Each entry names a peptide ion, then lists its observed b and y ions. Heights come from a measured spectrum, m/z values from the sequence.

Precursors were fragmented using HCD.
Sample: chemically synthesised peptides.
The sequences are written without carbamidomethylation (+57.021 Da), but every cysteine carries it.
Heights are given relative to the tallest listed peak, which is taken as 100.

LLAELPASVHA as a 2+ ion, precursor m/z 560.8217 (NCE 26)
[
m/z 227.1139 (15.0) y2
m/z 227.1754 (51.0) b2
m/z 291.1557 (4.0) y6^2
m/z 298.2125 (13.0) b3
m/z 326.1823 (2.0) y3
m/z 347.6978 (3.0) y7^2
m/z 413.2143 (3.0) y4
m/z 427.2551 (29.0) b4
m/z 447.7376 (2.0) y9^2
m/z 484.2514 (3.0) y5
m/z 504.2797 (2.0) y10^2
m/z 540.3392 (10.0) b5
m/z 581.3042 (100.0) y6
m/z 694.3882 (26.0) y7
m/z 823.4308 (23.0) y8
m/z 894.4680 (97.0) y9
m/z 1007.5520 (7.0) y10
]

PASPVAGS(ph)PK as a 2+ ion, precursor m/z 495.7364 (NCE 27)
[
m/z 147.1128 (3.0) y1
m/z 169.0972 (80.0) b2
m/z 244.1656 (24.0) y2
m/z 256.1292 (76.0) b3
m/z 353.1819 (3.0) b4
m/z 368.1755 (24.0) y7^2
m/z 411.1639 (2.0) y3
m/z 411.6915 (24.0) y8^2
m/z 468.1854 (8.0) y4
m/z 523.2875 (3.0) b6
m/z 539.2225 (22.0) y5
m/z 735.3437 (92.0) y7
m/z 822.3757 (100.0) y8
m/z 893.4128 (41.0) y9
]

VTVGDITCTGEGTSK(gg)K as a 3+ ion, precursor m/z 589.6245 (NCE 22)
[
m/z 147.1128 (5.0) y1
m/z 201.1234 (27.0) b2
m/z 289.1689 (2.0) y4^2
m/z 317.6796 (4.0) y5^2
m/z 357.2133 (2.0) b4
m/z 389.2507 (2.0) y2
m/z 410.7116 (4.0) y7^2
m/z 461.2354 (3.0) y8^2
m/z 472.2402 (4.0) b5
m/z 476.2827 (6.0) y3
m/z 541.2507 (4.0) y9^2
m/z 577.3304 (4.0) y4
m/z 585.3243 (8.0) b6
m/z 591.7746 (12.0) y10^2
m/z 634.3519 (25.0) y5
m/z 648.3167 (7.0) y11^2
m/z 705.8301 (6.0) y12^2
m/z 734.3408 (40.0) y13^2
m/z 763.3945 (8.0) y6
m/z 783.8751 (100.0) y14^2
m/z 820.4159 (13.0) y7
m/z 834.3989 (26.0) y15^2
m/z 846.4026 (2.0) b8
m/z 921.4636 (6.0) y8
m/z 1004.4717 (3.0) b10
m/z 1081.4943 (3.0) y9
]

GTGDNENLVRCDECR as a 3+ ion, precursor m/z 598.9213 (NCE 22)
[
m/z 159.0764 (16.0) b2
m/z 331.1248 (4.0) b4
m/z 335.1496 (2.0) y2
m/z 448.1791 (10.0) y6^2
m/z 497.7133 (8.0) y7^2
m/z 554.2553 (3.0) y8^2
m/z 611.2768 (9.0) y9^2
m/z 675.7981 (7.0) y10^2
m/z 732.8196 (17.0) y11^2
m/z 739.2498 (2.0) y5
m/z 790.3330 (11.0) y12^2
m/z 810.8225 (1.0) b14^2
m/z 818.8438 (100.0) y13^2
]

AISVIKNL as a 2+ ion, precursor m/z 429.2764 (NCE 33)
[
m/z 132.1019 (11.0) y1
m/z 185.1284 (61.0) b2
m/z 246.1448 (25.0) y2
m/z 272.1605 (14.0) b3
m/z 306.7076 (1.0) b6^2
m/z 371.2289 (6.0) b4
m/z 374.2398 (100.0) y3
m/z 484.3130 (2.0) b5
m/z 487.3239 (49.0) y4
m/z 586.3923 (7.0) y5
m/z 673.4243 (44.0) y6
m/z 726.4509 (3.0) b7
]